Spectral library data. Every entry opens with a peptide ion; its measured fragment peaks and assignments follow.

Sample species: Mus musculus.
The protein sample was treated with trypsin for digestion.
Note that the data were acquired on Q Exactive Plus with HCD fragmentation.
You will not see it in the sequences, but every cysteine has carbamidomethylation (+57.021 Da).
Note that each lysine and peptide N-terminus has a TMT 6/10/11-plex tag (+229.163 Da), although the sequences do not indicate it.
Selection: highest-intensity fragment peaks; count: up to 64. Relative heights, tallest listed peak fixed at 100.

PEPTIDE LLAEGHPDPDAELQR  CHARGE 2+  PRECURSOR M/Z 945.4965
110.072 10 immonium H
112.087 2 immonium R-NH3
116.071 3
136.076 7
156.123 2
158.092 4 y1-NH3
167.093 3 int(GH-CO)
175.119 28 y1
175.156 1
176.160 3
188.160 4
195.087 2 int(GH)
213.086 6 int(PD)
230.170 48 intact tag
242.150 4 int(LQ)
248.181 3
252.991 3
284.124 5 int(PDA)
286.151 4 y2-NH3
303.177 3 y2
314.172 3 int(LAE)
315.259 15 a1
338.183 1
343.254 40 b1
376.276 4
385.172 2
399.234 3 y3-NH3
413.166 7 int(PDAE)
416.261 14 y3
428.345 5 a2
456.337 30 b2
463.309 3
480.255 1
498.255 1
508.251 3
526.251 2 int(PDAEL)
527.375 19 b3
531.792 8 b8++
545.302 2 y4
616.340 59 y5
628.422 5 a4
656.417 21 b4
670.848 4
713.438 22 b5
720.330 2
731.367 1 y6
737.875 4 b12++
806.510 3
811.397 4 y7-NH3
822.501 19 a6
828.418 100 y7
850.496 22 b6
936.994 3
1040.499 18 y9
1062.575 31 b8
1177.558 3 y10
1234.578 7 y11
1274.655 4 b10
1363.620 2 y12
1434.658 5 y13
1547.734 4 y14
1731.856 1
1732.847 4
1735.865 4
Certainty: firm, 99%

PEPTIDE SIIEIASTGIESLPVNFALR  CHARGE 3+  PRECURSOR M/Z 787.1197
102.055 6 immonium E
109.076 22
110.071 11
120.081 21 immonium F
136.075 12
141.066 4 int(AS-H2O)
143.117 14 int(GI-CO)
153.065 5
159.076 4 int(AS)
159.091 9
169.133 16 int(PV-CO)
171.076 8
171.112 7 int(GI)
175.118 26 y1
197.128 13 int(PV)
199.071 7
210.087 5
224.102 6
228.097 9
230.169 27 intact tag
243.133 5 int(IE)
248.180 34
262.118 6 int(NF)
299.134 4
311.170 14 int(PVN)
312.155 7
317.201 8 b1
333.154 5 int(NFA)
336.709 7
376.274 11
393.251 27
402.291 4 a2
408.738 4 y7++
428.769 26
430.244 5
430.285 20 b2
458.238 5 int(PVNF)
477.322 4
504.798 16
529.276 6 int(PVNFA)
533.308 6
542.314 16
543.369 21 b3
564.354 10
603.322 4 y5-NH3
620.348 10 y5
644.417 6 a4
663.422 4
672.410 94 b4
719.416 6 y6
785.494 43 b5
799.446 5 y7-NH3
816.469 100 y7
856.530 30 b6
925.550 9 b7-H2O
929.554 10 y8
943.562 9 b7
1016.584 22 y9
1026.597 6 b8-H2O
1083.622 11 b9-H2O
1101.632 12 b9
1145.628 18 y10
1258.713 4 y11
1315.733 4 y12
Certainty: firm, 99%